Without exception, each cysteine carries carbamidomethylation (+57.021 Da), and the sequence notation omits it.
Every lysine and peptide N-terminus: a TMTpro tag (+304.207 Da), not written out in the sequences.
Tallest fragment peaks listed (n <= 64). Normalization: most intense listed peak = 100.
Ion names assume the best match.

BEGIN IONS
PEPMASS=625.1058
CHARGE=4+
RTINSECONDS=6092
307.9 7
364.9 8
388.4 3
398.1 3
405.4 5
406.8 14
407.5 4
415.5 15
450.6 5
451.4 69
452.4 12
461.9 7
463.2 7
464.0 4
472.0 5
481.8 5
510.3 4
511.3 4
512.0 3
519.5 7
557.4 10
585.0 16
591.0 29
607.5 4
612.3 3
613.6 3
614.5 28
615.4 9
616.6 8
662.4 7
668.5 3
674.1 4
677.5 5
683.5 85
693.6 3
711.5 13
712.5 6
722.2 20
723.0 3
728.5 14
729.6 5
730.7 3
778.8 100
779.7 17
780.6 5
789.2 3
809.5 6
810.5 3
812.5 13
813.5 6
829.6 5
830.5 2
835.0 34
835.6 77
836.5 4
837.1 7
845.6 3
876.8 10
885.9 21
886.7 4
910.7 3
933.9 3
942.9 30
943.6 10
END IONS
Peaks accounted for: y1 at 451.4; y2 at 614.5; y3 at 728.5; y3^2+ at 364.9; y4 at 829.6; y4^2+ at 415.5; b3 at 662.4; b4 at 809.5; b10^2+ at 722.2; b11^2+ at 778.8; b12^2+ at 835.0; b13^2+ at 885.9; y3-NH3 at 711.5; y4-NH3 at 812.5; b13-H2O^2+ at 876.8; b14^2+ or y5 at 942.9; y1 iso1 at 452.4; y2 iso1 at 615.4; y3-NH3 iso1 at 712.5; y3 iso1 at 729.6; b4 iso1 at 810.5; y4-NH3 iso1 at 813.5; y4 iso1 at 830.5
Best candidate: NNEFIVIHNGIITNYK
Reliability: high
Other contenders: none in contention
PTMs: only the fixed ones
Formula: C102[13C]14H183N25[15N]4O31
Theoretical neutral mass: 2496.3986 Da
Precursor mass error: -1.8 ppm
Intensity explained: 52%
Protein match: Glutamine--fructose-6-phosphate aminotransferase [isomerizing] 1 (GFPT1, Q06210)
Location: 115-130
Protein's organism: Homo sapiens
Observed mass: 2496.394 Da

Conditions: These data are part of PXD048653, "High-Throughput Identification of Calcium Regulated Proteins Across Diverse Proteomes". Species sampled: Homo sapiens. The sample: strain: HEK293T; material: cell lysate, soluble fraction after heating; treatment: thermal gradient 42-62 °C (PISA); fraction: 2. The sample was digested using trypsin. Tandem mass spectra were obtained on Orbitrap Eclipse by means of CID fragmentation. Expect fragment mass errors of up to 0.5 m/z.